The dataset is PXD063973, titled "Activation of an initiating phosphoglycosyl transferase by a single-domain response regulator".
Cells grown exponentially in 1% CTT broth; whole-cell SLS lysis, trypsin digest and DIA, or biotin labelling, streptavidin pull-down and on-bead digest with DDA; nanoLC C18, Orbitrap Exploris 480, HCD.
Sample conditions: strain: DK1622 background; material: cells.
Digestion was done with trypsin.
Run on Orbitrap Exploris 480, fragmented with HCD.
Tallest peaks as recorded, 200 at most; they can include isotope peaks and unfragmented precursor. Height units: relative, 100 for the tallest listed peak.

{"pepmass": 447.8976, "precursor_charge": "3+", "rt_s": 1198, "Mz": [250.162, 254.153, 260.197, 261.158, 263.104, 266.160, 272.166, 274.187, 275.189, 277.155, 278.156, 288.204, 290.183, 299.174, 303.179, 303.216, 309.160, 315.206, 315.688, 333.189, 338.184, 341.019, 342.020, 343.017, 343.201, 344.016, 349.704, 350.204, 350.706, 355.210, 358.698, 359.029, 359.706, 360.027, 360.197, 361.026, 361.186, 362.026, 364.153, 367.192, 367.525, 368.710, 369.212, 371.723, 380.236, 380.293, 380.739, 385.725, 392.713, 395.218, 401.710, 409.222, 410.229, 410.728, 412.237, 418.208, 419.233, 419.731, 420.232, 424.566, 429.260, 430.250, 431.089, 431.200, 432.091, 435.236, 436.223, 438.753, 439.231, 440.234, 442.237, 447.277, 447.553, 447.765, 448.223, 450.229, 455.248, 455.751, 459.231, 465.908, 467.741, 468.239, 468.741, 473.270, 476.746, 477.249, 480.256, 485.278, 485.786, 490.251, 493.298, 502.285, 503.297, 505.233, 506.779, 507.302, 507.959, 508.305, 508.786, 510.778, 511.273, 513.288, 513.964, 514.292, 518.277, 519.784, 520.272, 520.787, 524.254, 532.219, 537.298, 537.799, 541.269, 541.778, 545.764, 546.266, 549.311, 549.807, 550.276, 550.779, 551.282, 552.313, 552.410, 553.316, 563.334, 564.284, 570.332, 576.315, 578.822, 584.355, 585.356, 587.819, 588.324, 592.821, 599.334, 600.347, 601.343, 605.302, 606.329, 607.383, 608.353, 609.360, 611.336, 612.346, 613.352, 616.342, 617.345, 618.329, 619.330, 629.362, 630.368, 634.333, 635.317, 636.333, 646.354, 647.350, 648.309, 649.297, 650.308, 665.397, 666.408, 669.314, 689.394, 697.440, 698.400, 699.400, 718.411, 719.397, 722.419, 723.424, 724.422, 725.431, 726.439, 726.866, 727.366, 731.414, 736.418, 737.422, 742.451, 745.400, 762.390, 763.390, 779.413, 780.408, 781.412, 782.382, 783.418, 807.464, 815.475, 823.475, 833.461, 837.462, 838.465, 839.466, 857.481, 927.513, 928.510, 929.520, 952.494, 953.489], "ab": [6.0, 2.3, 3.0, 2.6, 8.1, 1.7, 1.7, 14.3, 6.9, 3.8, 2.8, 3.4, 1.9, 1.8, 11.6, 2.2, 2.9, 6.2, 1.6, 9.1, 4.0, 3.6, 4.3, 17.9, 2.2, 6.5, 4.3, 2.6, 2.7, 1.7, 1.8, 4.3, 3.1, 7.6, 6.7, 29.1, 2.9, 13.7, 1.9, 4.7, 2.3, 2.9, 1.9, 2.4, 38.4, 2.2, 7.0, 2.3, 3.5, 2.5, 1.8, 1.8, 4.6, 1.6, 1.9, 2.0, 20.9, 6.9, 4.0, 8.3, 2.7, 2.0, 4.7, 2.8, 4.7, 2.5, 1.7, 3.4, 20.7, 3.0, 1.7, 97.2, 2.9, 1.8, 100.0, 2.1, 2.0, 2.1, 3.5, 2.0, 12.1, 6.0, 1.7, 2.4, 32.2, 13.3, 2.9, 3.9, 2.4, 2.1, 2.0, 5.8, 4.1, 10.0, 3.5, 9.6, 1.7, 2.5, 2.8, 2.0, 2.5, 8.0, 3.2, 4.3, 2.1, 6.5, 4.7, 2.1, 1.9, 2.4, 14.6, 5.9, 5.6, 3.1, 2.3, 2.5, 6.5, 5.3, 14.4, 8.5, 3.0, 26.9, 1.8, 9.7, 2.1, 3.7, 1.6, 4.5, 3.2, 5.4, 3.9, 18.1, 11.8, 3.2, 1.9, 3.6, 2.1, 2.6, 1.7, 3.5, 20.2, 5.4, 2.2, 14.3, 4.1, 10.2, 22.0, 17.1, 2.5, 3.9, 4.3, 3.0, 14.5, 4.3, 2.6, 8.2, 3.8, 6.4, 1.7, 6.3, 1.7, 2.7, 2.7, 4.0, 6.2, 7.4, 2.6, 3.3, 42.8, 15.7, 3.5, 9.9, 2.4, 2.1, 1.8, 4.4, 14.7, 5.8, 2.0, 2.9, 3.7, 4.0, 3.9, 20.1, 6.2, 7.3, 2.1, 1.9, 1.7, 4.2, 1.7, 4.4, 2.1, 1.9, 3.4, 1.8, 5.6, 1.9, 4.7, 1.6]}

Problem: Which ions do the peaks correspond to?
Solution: y2 = 303.216, y4 = 507.302, y4^2+ = 254.153, y5 = 608.353, y6 = 736.418, y6^2+ = 368.710, y7 = 837.462, y7^2+ = 419.233, y8 = 952.494, y8^2+ = 476.746, y9^2+ = 550.276, y9^3+ = 367.192, b4 = 505.233, y6-H2O = 718.411, y6-NH3 = 719.397, y6-H2O^2+ = 359.706, y6-NH3^2+ = 360.197, y7-H2O^2+ = 410.229, y8-H2O^2+ = 467.741, y9-H2O^2+ = 541.269, y9-NH3^2+ = 541.778, int(FDT) = 364.153, y9^3+ isotope = 367.525, y6^2+ isotope = 369.212, y7-H2O^2+ isotope = 410.728, y7^2+ isotope = 419.731, y7^2+ 2nd isotope = 420.232, y8-H2O^2+ isotope = 468.239, y8-H2O^2+ 2nd isotope = 468.741, y8^2+ isotope = 477.249, y4 isotope = 508.305, y9^2+ isotope = 550.779, y9^2+ 2nd isotope = 551.282, y5 isotope = 609.360, y6 isotope = 737.422, y7 isotope = 838.465, y7 2nd isotope = 839.466, y8 isotope = 953.489

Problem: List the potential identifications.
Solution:
- ELFDTQTGFKR (99%)